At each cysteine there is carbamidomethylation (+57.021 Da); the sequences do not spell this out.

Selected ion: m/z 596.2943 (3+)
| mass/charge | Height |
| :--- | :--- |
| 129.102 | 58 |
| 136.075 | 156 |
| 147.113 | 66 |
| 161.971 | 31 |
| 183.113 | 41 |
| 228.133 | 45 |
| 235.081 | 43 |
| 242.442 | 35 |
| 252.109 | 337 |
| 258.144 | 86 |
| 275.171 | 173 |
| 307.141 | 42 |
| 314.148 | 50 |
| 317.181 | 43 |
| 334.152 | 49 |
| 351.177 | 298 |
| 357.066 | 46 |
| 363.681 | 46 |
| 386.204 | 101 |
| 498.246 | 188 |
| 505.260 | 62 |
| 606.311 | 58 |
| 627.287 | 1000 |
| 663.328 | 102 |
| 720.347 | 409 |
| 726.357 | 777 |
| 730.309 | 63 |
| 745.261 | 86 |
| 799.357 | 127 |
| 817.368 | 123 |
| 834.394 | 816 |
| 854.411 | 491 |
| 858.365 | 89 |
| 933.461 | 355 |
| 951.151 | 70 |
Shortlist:
* NHVFEVQVNGGTTEQK | 99%
Molecular formula: C76H119N23O27; Monoisotopic mass: 1785.8646 Da; Precursor error: -2.0 ppm; Intensity explained: 87%; Backbone bonds with an ion: 13 of 15; Precursor neutral mass: 1785.861 Da
Marked peaks: y1-H2O (129.102) | y1 (147.113) | int(VQ) (228.133) | b2-NH3 (235.081) | b2 (252.109) | y2-NH3 (258.144) | y2 (275.171) | b5++ (314.148) | b3-NH3 (334.152) | b3 (351.177) | b6++ (363.681) | y3-H2O (386.204) | b4 (498.246) | y4 (505.260) | y5 (606.311) | b5 (627.287) | y6 (663.328) | y7 (720.347) | b6 (726.357) | y8-NH3 (817.368) | y8 (834.394) | b7 (854.411) | y9 (933.461)

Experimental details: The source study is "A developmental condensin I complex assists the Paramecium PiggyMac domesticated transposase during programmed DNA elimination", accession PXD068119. Biological source: Paramecium tetraurelia. The study asks how the Paramecium PiggyMac (Pgm) domesticated transposase and its PgmL partners are targeted during programmed DNA elimination. Proximity labelling proteomes of Pgm and PgmL4a revealed condensin I subunits, and immunoprecipitations of a developmental condensin tested its physical links to the cleavage machinery. Protease: trypsin. Measured on timsTOF Pro 2.